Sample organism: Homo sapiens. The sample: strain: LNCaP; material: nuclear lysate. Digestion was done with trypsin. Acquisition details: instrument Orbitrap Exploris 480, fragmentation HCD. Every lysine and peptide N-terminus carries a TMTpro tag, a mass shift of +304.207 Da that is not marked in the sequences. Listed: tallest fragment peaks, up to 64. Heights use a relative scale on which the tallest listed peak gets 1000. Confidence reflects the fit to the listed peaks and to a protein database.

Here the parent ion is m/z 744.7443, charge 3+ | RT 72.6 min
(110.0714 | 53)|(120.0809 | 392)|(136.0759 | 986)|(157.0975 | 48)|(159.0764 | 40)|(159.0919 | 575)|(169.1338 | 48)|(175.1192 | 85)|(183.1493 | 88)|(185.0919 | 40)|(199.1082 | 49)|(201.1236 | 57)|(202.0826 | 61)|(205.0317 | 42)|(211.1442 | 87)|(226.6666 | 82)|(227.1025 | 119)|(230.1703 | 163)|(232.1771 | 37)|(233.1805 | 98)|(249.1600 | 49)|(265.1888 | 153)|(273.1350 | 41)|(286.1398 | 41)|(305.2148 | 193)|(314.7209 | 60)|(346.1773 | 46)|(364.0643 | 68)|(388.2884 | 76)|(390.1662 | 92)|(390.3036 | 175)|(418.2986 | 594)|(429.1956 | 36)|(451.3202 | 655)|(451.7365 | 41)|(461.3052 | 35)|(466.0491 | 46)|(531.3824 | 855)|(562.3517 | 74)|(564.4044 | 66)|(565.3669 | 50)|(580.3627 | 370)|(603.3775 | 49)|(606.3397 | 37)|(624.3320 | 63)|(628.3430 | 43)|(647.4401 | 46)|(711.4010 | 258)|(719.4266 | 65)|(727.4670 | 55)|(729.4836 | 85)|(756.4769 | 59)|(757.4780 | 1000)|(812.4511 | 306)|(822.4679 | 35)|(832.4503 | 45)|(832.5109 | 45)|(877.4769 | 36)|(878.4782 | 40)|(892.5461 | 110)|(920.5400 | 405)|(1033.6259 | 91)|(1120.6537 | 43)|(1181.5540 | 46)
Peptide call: ILPEYLSNWTMEK, probability 99%
PTMs: only the fixed ones
Monoisotopic mass: 2231.2157 Da
Precursor error: -2.1 ppm
From protein: Apoptosis-inducing factor 1, mitochondrial (AIFM1, O95831)
Location: 343-355
Organism: Homo sapiens
Precursor neutral mass: 2231.211 Da
Order not fixed by the main ion series: P3-E4, N8-W9
Peak identities:
(110.0714 | 53) (unknown)|(120.0809 | 392) (unknown)|(136.0759 | 986) (Imm-Y)|(157.0975 | 48) (unknown)|(159.0764 | 40) (unknown)|(159.0919 | 575) (Imm-W)|(169.1338 | 48) (unknown)|(175.1192 | 85) (unknown)|(183.1493 | 88) (int. LP-CO)|(185.0919 | 40) (unknown)|(199.1082 | 49) (int. PE-CO)|(201.1236 | 57) (int. LS)|(202.0826 | 61) (int. SN)|(205.0317 | 42) (unknown)|(211.1442 | 87) (int. LP)|(226.6666 | 82) (unknown)|(227.1025 | 119) (int. PE)|(230.1703 | 163) (unknown)|(232.1771 | 37) (unknown)|(233.1805 | 98) (unknown)|(249.1600 | 49) (unknown)|(265.1888 | 153) (unknown)|(273.1350 | 41) (unknown)|(286.1398 | 41) (unknown)|(305.2148 | 193) (whole tag)|(314.7209 | 60) (unknown)|(346.1773 | 46) (unknown)|(364.0643 | 68) (unknown)|(388.2884 | 76) (unknown)|(390.1662 | 92) (int. PEY)|(390.3036 | 175) (a1+)|(418.2986 | 594) (b1+)|(429.1956 | 36) (unknown)|(451.3202 | 655) (y1+)|(451.7365 | 41) (unknown)|(461.3052 | 35) (unknown)|(466.0491 | 46) (unknown)|(531.3824 | 855) (b2+)|(562.3517 | 74) (y2-H2O+)|(564.4044 | 66) (unknown)|(565.3669 | 50) (unknown)|(580.3627 | 370) (y2+)|(603.3775 | 49) (unknown)|(606.3397 | 37) (unknown)|(624.3320 | 63) (unknown)|(628.3430 | 43) (unknown)|(647.4401 | 46) (unknown)|(711.4010 | 258) (y3+)|(719.4266 | 65) (unknown)|(727.4670 | 55) (unknown)|(729.4836 | 85) (a4+)|(756.4769 | 59) (unknown)|(757.4780 | 1000) (b4+)|(812.4511 | 306) (y4+)|(822.4679 | 35) (unknown)|(832.4503 | 45) (unknown)|(832.5109 | 45) (unknown)|(877.4769 | 36) (unknown)|(878.4782 | 40) (unknown)|(892.5461 | 110) (a5+)|(920.5400 | 405) (b5+)|(1033.6259 | 91) (b6+)|(1120.6537 | 43) (b7+)|(1181.5540 | 46) (unknown)